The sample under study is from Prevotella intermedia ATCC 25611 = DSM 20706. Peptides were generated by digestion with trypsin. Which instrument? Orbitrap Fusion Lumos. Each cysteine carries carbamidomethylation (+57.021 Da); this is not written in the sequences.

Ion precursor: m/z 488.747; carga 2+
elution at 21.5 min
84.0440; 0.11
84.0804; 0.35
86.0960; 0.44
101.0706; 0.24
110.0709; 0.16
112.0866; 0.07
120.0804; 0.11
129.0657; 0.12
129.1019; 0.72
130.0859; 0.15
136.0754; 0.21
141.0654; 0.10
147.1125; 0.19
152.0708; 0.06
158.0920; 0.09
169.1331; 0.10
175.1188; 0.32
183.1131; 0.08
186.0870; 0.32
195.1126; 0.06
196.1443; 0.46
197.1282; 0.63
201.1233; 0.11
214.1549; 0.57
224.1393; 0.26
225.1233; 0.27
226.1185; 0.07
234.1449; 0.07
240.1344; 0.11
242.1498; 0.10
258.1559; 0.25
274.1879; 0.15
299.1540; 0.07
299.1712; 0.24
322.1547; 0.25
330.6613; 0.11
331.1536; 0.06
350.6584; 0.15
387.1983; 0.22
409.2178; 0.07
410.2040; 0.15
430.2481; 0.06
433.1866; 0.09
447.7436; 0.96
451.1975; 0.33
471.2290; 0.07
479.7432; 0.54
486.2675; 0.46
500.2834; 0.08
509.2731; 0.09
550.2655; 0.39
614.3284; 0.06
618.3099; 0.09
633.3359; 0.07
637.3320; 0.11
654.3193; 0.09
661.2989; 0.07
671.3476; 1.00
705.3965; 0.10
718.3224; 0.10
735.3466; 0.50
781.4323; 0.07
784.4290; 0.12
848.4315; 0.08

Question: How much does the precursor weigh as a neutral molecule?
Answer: A neutral mass of 975.479 Da follows from (m/z − 1.00728) × 2.

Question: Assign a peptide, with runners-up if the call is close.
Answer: QLGQVEM[+15.9949]R [firm]

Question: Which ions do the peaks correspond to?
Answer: 84.0440 imm(E-18); 86.0960 imm(L/I); 101.0706 a1; 112.0866 imm(R-17); 158.0920 y1-17; 175.1188 y1; 214.1549 a2; 224.1393 b2-18; 225.1233 b2-17; 242.1498 b2; 258.1559 y2-64; 299.1712 b3; 322.1547 y2; 330.6613 y5-18^2; 331.1536 y5-17^2; 387.1983 y3-64; 409.2178 b4-18; 410.2040 b4-17; 433.1866 y3-18; 451.1975 y3; 479.7432 precursor-18^2; 486.2675 y4-64; 509.2731 b5-17; 550.2655 y4; 614.3284 y5-64; 637.3320 b6-18; 661.2989 y5-17; 671.3476 y6-64; 718.3224 y6-17; 735.3466 y6; 784.4290 y7-64; 848.4315 y7

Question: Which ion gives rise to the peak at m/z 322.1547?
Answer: You are looking at y2 at m/z 322.1547, which corresponds to the last 2 residues (MR), charge 1+.

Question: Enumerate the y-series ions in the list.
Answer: y1, y2, y3, y4, y6 and y7.

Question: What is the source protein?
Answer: S9 family peptidase (CLI71_08980, A0A2A6EE75), residues 571 to 578; number of other genes with the same peptide: 13.

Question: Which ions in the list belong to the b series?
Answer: b2 and b3.